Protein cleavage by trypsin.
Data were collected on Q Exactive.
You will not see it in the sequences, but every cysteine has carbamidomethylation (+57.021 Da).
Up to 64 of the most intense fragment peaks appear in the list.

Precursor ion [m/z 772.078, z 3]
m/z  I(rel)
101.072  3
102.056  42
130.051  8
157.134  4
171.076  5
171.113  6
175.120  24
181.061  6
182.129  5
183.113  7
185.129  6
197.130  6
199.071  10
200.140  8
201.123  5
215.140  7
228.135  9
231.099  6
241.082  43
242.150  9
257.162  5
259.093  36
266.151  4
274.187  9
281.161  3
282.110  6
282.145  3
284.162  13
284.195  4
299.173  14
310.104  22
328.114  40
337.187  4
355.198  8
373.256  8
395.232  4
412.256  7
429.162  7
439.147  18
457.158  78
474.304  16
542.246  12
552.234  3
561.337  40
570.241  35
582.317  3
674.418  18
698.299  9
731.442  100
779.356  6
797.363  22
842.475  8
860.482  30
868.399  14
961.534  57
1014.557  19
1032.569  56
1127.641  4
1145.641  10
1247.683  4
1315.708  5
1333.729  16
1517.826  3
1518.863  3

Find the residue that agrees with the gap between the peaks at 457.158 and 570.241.
Peak-to-peak difference 113.083; matches leucine or isoleucine (L/I), residue mass 113.084.

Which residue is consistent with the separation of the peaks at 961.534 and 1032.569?
The spacing of 71.035 matches alanine (A), whose residue mass is 71.037.

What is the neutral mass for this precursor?
First m/z − 1.00728, then × 3: 2313.212 Da.

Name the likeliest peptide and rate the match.
[Gln->pyro-Glu]-QSEEIQVALSTLATEGLSTVVR - 99%

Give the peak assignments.
101.072 = immonium Q, 102.056 = immonium E, 157.134 = internal-AL-CO, 171.076 = a2, 171.113 = internal-VA, 175.120 = y1, 181.061 = b2-H2O, 183.113 = internal-LS-H2O, 185.129 = internal-AL, 197.130 = internal-TL-H2O, 199.071 = b2, 200.140 = internal-QV-CO, 201.123 = internal-LS, 215.140 = internal-TL, 228.135 = internal-QV, 231.099 = internal-TE, 241.082 = internal-EE-H2O, 242.150 = internal-IQ, 257.162 = y2-NH3, 259.093 = internal-EE, 274.187 = y2, 284.195 = internal-VAL, 299.173 = internal-QVA, 310.104 = b3-H2O, 328.114 = b3, 373.256 = y3, 412.256 = internal-IQVA, 429.162 = a4, 439.147 = b4-H2O, 457.158 = b4, 474.304 = y4, 542.246 = a5, 552.234 = b5-H2O, 561.337 = y5, 570.241 = b5, 674.418 = y6, 698.299 = b6, 731.442 = y7, 779.356 = b7-H2O, 797.363 = b7, 842.475 = y8-H2O, 860.482 = y8, 868.399 = b8, 961.534 = y9, 1014.557 = y10-H2O, 1032.569 = y10, 1127.641 = y11-H2O, 1145.641 = y11, 1315.708 = y13-H2O, 1333.729 = y13